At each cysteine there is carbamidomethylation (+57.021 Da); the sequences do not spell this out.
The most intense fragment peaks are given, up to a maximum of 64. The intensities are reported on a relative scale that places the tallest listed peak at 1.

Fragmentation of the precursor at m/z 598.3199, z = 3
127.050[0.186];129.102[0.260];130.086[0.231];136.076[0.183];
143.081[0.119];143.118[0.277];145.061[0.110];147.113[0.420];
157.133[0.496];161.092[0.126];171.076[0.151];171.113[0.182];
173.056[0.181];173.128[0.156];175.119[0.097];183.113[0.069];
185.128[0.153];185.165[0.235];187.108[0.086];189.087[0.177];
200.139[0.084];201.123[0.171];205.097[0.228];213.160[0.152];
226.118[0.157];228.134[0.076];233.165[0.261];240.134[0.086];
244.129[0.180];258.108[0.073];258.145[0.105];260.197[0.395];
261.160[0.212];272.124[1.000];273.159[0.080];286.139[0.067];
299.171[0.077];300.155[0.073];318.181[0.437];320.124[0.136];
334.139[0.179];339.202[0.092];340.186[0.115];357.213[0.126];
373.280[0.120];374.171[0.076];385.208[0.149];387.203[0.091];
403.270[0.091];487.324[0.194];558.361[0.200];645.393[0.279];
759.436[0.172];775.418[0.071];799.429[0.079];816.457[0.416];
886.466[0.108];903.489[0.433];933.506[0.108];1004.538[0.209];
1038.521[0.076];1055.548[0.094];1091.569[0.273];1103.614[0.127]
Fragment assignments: [(129.10, "y1-H2O"), (130.09, "y1-NH3"), (143.12, "GL-CO internal"), (145.06, "a2"), (147.11, "y1"), (161.09, "ST-CO internal"), (171.08, "ST-H2O internal"), (171.11, "GL internal"), (173.06, "b2"), (173.13, "LS-CO internal"), (183.11, "LS-H2O internal"), (185.17, "VL-CO internal"), (189.09, "ST internal"), (200.14, "NI-CO internal"), (201.12, "LS internal"), (205.10, "FG internal"), (213.16, "VL internal"), (228.13, "NI internal"), (233.17, "LF-CO internal"), (240.13, "GLS-H2O internal"), (244.13, "a3"), (258.15, "GLS internal"), (260.20, "y2"), (261.16, "LF internal"), (272.12, "b3"), (299.17, "ANI internal"), (318.18, "LFG internal"), (357.21, "a4"), (373.28, "y3"), (385.21, "b4"), (487.32, "y4"), (558.36, "y5"), (645.39, "y6"), (759.44, "y7"), (799.43, "y8-NH3"), (816.46, "y8"), (886.47, "y9-NH3"), (903.49, "y9"), (1004.54, "y10"), (1091.57, "y11")]
Best match: GDVLFGLSTSGNSANILK [99%]
Modified residues: none; Mass error: +0.7 ppm; Backbone bonds with an ion: 14 of 17; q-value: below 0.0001; Species: Aliivibrio salmonicida; Stretches of unproven order: G1-D2, F5-L7

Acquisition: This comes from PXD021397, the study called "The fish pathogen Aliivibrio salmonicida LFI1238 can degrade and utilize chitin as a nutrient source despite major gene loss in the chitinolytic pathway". The sample was prepared from Aliivibrio salmonicida LFI1238. Sample details: strain: LFI1238; medium: minimal medium with 1% beta-chitin as sole carbon source; time: mid-exponential phase. Proteolysis was carried out with trypsin. Note that the data were acquired on Q Exactive with HCD fragmentation.